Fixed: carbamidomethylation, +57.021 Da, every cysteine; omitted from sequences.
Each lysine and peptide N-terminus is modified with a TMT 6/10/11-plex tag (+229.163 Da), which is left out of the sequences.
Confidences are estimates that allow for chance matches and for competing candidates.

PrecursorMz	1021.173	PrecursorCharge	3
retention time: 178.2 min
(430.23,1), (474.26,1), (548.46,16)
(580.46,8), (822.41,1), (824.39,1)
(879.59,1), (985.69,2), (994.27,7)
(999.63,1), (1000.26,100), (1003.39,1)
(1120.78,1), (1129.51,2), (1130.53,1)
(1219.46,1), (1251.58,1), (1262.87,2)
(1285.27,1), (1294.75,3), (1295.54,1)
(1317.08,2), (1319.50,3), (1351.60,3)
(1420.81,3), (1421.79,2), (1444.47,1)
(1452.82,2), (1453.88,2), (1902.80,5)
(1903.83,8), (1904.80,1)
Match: MLSGGFGYSPFLSITDGNM[+15.9949]PGTRPASR
Conf.: highly likely
Alternatives: none close
Modifications: oxidation on M19 | Theoretical neutral mass: 3060.5000 Da | Intensity explained: 13% | Bond coverage: 5 of 26 | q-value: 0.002 | Protein's organism: Homo sapiens | Observed mass: 3060.497 Da
Assigned peaks: y11 2+ = 580.46, y25 2+ = 1294.75, y26 2+ +L = 1351.60, b2 +ML = 474.26, b6 = 822.41, b9 +GYS = 1129.51, b16 = 1902.80, b9 M+1 = 1130.53

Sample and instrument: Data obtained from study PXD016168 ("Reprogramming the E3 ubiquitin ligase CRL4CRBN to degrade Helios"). Derived from Homo sapiens. Protein cleavage by trypsin. The instrument was Orbitrap Fusion Lumos, and the fragmentation method was CID. Expect fragment mass errors of up to 0.5 m/z.